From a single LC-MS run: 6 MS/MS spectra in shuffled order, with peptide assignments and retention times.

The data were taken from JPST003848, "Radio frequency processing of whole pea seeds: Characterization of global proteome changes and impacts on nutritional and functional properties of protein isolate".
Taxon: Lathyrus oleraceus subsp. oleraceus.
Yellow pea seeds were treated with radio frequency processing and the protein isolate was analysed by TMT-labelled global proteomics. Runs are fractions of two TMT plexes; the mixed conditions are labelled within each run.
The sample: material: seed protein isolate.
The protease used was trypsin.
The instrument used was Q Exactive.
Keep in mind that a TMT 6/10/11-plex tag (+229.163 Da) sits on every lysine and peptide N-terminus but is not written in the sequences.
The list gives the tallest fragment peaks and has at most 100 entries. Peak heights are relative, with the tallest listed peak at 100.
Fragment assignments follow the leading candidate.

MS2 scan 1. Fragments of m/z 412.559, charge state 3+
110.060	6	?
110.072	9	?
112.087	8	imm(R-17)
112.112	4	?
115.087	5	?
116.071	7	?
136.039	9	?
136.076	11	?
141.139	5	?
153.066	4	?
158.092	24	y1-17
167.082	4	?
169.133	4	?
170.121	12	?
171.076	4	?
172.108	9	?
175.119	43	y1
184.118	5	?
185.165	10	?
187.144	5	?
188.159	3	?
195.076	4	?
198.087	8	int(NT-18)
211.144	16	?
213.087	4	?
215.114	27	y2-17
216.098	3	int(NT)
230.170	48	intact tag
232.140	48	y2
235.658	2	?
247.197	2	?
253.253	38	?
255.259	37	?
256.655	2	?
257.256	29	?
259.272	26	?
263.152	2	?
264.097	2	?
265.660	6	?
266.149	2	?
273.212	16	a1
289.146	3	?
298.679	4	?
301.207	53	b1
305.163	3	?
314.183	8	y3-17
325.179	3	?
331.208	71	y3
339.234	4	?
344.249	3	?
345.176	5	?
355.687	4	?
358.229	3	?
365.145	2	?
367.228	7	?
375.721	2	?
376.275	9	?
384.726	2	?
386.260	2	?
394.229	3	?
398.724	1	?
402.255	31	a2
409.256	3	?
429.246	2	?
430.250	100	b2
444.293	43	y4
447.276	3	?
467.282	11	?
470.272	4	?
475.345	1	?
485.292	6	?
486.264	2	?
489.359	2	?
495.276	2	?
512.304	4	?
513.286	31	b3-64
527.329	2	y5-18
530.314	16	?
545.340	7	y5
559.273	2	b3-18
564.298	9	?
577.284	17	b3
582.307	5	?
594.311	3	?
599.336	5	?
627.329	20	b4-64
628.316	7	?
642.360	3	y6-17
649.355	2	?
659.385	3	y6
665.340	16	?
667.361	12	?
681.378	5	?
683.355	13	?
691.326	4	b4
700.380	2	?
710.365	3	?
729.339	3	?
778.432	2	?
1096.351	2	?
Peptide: AEM[+15.9949]NTLVGR, 99%
RT (min): 28.6

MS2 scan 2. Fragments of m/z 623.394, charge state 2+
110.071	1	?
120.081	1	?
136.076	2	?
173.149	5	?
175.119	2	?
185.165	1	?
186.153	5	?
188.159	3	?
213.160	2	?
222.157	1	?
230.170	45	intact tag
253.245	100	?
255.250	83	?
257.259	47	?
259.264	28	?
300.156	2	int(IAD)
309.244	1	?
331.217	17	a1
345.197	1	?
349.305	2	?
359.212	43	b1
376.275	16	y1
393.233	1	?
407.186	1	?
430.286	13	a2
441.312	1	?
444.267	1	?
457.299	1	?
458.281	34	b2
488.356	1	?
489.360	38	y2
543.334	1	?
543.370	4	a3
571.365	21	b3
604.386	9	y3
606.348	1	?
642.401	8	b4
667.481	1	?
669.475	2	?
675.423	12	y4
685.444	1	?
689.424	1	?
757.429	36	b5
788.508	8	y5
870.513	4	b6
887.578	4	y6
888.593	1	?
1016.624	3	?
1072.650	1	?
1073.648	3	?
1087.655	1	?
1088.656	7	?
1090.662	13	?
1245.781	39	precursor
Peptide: EVIADLK, 99%
RT (min): 51.0

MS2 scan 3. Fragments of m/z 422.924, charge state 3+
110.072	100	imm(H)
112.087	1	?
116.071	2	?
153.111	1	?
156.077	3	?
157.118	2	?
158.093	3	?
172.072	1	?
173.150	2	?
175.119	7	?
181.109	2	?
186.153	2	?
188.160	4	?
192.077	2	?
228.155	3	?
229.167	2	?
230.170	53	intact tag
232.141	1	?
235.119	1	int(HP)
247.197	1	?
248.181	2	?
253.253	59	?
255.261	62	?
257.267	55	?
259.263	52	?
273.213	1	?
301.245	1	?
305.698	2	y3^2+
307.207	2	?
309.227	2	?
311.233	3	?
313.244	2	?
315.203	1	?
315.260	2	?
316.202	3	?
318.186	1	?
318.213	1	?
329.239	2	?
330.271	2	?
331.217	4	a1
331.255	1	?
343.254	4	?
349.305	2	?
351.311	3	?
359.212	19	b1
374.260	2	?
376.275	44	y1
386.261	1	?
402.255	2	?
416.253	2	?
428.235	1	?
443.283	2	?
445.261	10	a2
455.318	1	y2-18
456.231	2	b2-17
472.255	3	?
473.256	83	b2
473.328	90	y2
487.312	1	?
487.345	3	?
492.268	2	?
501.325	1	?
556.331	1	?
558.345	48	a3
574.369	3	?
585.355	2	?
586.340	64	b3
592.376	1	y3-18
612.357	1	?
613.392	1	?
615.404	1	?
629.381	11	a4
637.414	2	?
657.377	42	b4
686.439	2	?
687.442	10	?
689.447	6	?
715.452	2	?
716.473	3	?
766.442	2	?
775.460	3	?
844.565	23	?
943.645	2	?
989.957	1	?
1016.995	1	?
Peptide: ENLAHPK, 99%
RT (min): 25.1

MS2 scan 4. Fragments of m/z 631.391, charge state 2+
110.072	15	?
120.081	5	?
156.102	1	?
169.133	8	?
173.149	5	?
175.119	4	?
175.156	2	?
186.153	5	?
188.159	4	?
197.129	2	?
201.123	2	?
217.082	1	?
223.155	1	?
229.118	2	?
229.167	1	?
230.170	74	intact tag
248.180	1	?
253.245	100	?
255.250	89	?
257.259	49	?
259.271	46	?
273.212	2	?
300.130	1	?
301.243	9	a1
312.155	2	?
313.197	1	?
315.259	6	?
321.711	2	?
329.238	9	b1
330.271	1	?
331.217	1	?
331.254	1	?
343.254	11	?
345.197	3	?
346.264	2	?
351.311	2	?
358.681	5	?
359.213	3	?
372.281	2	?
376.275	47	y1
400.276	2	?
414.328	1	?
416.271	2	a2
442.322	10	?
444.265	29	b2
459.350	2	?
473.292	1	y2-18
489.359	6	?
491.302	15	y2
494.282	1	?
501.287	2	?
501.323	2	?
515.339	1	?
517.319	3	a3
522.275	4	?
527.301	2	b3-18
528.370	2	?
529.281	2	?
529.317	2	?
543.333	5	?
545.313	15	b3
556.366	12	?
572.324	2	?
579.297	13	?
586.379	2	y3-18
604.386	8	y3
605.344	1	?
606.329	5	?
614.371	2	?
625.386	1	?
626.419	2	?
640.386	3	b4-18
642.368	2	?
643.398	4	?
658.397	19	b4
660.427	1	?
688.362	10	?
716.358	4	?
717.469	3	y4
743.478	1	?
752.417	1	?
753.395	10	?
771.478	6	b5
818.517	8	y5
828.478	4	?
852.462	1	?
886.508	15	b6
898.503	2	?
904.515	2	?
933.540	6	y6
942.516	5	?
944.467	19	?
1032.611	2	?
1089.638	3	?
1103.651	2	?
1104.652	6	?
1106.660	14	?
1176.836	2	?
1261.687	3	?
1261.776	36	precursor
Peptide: VDTLIDK, 99%
RT (min): 54.2

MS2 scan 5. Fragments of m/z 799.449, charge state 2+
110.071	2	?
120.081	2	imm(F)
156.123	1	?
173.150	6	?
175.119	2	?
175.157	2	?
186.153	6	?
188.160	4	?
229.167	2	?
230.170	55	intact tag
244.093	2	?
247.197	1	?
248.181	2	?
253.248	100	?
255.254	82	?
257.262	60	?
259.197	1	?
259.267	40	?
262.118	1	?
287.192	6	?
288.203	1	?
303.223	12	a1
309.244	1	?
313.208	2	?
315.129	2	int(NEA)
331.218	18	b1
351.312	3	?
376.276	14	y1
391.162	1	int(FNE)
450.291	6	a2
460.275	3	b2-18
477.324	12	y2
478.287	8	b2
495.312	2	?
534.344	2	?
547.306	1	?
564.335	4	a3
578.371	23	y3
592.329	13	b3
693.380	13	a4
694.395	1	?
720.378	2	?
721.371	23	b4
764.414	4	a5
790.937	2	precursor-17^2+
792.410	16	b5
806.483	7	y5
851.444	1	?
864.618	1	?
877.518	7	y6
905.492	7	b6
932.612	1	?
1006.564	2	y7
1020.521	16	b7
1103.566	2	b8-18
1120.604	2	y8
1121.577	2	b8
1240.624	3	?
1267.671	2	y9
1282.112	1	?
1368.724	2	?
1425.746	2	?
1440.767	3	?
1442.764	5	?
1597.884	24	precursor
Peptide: TFNEALDTTK, 99%
RT (min): 48.3

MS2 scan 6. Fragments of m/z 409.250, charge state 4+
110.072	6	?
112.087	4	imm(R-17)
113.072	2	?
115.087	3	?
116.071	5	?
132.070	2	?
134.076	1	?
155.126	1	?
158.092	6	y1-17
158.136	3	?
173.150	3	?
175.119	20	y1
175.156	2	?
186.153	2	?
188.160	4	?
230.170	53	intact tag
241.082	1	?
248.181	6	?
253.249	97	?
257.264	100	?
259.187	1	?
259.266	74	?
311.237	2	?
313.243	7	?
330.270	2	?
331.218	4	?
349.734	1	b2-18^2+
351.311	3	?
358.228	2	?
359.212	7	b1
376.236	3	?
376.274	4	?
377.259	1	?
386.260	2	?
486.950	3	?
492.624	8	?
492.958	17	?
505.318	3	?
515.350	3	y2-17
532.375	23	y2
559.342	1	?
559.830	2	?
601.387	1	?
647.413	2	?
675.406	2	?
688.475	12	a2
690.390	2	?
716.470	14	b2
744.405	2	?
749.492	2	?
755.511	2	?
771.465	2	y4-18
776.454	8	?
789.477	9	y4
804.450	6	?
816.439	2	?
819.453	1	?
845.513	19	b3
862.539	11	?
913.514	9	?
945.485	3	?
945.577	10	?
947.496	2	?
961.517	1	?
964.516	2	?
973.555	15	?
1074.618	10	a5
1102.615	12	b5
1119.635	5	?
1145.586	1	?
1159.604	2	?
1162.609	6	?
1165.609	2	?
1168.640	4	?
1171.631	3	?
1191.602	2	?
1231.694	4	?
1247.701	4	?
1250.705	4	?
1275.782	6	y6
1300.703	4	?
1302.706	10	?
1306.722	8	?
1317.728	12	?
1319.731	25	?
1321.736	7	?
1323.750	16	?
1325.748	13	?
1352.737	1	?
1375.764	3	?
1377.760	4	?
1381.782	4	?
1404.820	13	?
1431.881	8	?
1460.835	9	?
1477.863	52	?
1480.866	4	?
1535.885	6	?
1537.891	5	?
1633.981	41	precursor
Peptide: EKEQEKR, 99%
RT (min): 6.3